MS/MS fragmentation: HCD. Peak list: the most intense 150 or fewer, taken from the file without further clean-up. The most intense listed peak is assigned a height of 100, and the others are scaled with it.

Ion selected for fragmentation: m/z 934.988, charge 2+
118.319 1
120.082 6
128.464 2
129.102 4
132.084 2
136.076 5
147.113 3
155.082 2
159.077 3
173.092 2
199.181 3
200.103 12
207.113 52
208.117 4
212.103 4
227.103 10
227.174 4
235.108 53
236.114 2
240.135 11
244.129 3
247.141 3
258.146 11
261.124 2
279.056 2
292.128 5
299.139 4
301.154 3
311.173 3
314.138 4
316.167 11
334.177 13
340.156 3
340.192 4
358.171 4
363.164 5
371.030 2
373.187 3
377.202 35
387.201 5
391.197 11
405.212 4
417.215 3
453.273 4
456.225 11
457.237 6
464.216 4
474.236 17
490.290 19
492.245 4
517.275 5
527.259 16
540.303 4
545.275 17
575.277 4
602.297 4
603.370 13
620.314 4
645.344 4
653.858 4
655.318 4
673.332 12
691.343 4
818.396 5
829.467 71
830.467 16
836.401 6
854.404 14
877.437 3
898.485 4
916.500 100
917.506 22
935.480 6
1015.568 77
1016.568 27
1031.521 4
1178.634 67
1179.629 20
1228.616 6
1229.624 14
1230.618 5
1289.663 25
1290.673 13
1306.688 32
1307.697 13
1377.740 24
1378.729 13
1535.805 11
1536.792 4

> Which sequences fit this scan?
SFVGTAQYVSPELLTEK
Confidence: secure

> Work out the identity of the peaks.
147.113 = y1, 377.202 = y3, 490.290 = y4, 603.370 = y5, 829.467 = y7, 916.500 = y8, 1015.568 = y9, 1178.634 = y10, 1306.688 = y11, 1377.740 = y12, 1535.805 = y14, 235.108 = b2, 334.177 = b3, 391.197 = b4, 492.245 = b5, 691.343 = b7, 854.404 = b8, 129.102 = y1-H2O, 258.146 = y2-H2O, 898.485 = y8-H2O, 1289.663 = y11-NH3, 645.344 = y11-NH3++, 316.167 = b3-H2O, 373.187 = b4-H2O, 474.236 = b5-H2O, 545.275 = b6-H2O, 673.332 = b7-H2O, 836.401 = b8-H2O, 207.113 = a2, 155.082 = internal TA-H2O, 159.077 = internal GT, 173.092 = internal TA, 199.181 = internal LL-CO, 200.103 = internal AQ, 227.103 = internal PE, 227.174 = internal LL, 292.128 = internal QY, 358.171 = internal GTAQ, 405.212 = internal FVGT, 453.273 = internal PELL, 464.216 = internal TAQY, 120.082 = F immonium, 136.076 = Y immonium, 208.117 = a2 13C, 236.114 = b2 13C, 830.467 = y7 13C, 917.506 = y8 13C, 1016.568 = y9 13C, 1179.629 = y10 13C, 1290.673 = y11-NH3 13C, 1307.697 = y11 13C

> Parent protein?
3-phosphoinositide-dependent protein kinase 1 (PDPK1, O15530), residues 241 to 257; number of other genes with the same peptide: 1.

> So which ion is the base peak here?
Peak at m/z 916.500, assigned y8: the last 8 residues (SPELLTEK), charge 1+.

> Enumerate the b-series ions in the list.
b2, b3, b4, b5, b7 and b8.

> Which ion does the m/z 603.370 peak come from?
m/z 603.370 is due to y5, that is, the last 5 residues (LLTEK), charge 1+.